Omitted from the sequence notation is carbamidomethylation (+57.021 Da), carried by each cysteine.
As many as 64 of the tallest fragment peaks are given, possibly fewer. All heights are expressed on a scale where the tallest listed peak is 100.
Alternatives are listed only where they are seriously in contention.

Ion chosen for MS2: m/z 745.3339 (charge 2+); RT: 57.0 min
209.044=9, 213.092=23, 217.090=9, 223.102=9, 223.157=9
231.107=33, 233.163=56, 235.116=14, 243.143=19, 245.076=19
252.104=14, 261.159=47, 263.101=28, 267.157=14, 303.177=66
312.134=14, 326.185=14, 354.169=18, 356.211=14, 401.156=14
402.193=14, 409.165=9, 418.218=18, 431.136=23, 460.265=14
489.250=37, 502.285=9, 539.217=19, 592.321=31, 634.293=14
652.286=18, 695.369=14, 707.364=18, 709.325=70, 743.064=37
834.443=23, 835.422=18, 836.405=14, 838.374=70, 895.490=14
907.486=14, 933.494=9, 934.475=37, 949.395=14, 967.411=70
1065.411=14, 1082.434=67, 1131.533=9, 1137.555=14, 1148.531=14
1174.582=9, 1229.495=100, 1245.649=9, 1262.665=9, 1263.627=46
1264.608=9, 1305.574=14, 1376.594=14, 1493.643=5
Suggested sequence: LFFDEEGYADQR (secure)
Modified residues: none | Formula: C67H92N16O23 | Explained intensity: 51% | Backbone bonds with an ion: 9 of 11 | Precursor neutral mass: 1488.653 Da | Order not shown by the fragments: A9-D10, Q11-R12
Explained peaks:
233.163  a2
245.076  int DE
261.159  b2
263.101  int FD
303.177  y2
489.250  y4
539.217  int FFDE
634.293  b5-H2O
652.286  b5
709.325  y6
838.374  b7
949.395  y8-H2O
967.411  y8
1065.411  y9-NH3
1082.434  y9
1229.495  y10
1376.594  y11

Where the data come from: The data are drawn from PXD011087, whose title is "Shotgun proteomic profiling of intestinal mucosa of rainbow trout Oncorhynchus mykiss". The sample derives from Oncorhynchus mykiss. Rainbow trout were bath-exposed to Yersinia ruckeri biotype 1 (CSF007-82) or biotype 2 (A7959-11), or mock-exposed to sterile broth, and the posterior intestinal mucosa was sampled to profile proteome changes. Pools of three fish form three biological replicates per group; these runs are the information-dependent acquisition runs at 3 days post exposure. The sample: material: posterior intestinal mucosa; treatment: Yersinia ruckeri biotype 2 (A7959-11) bath exposure; time: 3 days post exposure; extract: FASP tryptic digest. Proteolysis: trypsin. The instrument used was TripleTOF 5600.